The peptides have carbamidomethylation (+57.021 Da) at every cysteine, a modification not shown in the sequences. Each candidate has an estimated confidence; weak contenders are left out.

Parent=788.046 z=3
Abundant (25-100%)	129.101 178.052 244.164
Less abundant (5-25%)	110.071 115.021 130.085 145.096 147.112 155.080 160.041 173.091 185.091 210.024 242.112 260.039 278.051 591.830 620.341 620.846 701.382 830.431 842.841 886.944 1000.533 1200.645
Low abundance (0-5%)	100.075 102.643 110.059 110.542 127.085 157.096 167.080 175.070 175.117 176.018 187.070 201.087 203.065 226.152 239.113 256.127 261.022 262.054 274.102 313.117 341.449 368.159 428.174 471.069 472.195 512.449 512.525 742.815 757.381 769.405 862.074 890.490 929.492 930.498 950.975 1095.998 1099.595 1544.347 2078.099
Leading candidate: ATSDAGSPSATDTTVAVETRAEPK - 90%
Modified residues: none
Species: Streptomyces coelicolor
Residues the ladder does not order: A1-T2, S3-S7, P8-T13, T19-E22
Labelled peaks: 129.101 -> y1-H2O | 244.164 -> y2 | 1000.533 -> y9 | 173.091 -> b2 | 591.830 -> y11-H2O^2+ | 886.944 -> y17^2+ | 830.431 -> y7 | 155.080 -> b2-H2O | 130.085 -> y1-NH3 | 147.112 -> y1 | 701.382 -> y6 | 145.096 -> a2 | 1200.645 -> y11 | 242.112 -> b3-H2O | 930.498 -> y8 isotope | 1099.595 -> y10 | 929.492 -> y8 | 472.195 -> int. PSATD | 226.152 -> y2-H2O | 274.102 -> int. SDA | 428.174 -> b5-H2O | 256.127 -> int. PSA

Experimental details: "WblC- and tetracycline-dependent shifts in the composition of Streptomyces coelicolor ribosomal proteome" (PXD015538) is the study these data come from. Sample from Streptomyces coelicolor A3(2). YEME cultures treated with 0.25 µg/ml tetracycline for 2 h; 70S ribosomes purified by sucrose gradient, urea denatured, reduced, alkylated, trypsin digested, C18 cleaned; nanoLC C18 100 min gradient, Q Exactive HCD, label-free quantification in MaxQuant. Sample conditions: strain: A3(2); material: 70S ribosome fraction; genotype: wblC deletion mutant; treatment: tetracycline; dose: 0.25 µg/ml; time: 2 h. The proteins had been digested by trypsin. Fragmentation: HCD; instrument: Q Exactive.